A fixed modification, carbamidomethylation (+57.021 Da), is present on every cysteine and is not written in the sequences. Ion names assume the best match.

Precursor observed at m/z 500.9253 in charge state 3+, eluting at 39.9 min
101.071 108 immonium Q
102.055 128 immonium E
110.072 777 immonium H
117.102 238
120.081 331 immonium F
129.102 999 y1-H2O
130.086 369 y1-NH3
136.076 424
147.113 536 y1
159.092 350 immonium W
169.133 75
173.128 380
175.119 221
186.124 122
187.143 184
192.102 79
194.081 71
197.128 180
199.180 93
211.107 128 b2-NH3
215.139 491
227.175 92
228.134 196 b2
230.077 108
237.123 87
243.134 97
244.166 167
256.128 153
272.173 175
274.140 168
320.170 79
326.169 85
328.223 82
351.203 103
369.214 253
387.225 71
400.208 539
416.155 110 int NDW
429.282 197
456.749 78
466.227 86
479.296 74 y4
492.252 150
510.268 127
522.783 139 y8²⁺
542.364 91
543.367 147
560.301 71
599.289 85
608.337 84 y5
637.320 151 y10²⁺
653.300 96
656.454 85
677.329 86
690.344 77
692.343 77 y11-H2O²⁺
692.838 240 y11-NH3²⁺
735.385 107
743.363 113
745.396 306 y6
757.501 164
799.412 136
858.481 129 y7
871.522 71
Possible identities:
#1 VQNDWLHEGFKK	very high, 99%
PTMs: none | Chemical formula: C69H101N19O19 | Calculated mass: 1499.7521 Da | Precursor error: +1.3 ppm | Matched intensity: 44% | Bond coverage: 7 of 11 | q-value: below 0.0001 | From protein: Guanylate-binding protein 6 (GBP6, Q6ZN66) | Protein positions: 555-566 | Species: Homo sapiens | Order not shown by the fragments: V1-Q2, N3-D4, G9-K11

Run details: Organism: Homo sapiens. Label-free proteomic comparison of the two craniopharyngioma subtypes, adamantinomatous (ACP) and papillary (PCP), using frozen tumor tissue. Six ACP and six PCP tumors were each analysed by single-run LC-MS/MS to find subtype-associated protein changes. The digestion used trypsin. MS2 spectra: HCD, acquired on Q Exactive Plus.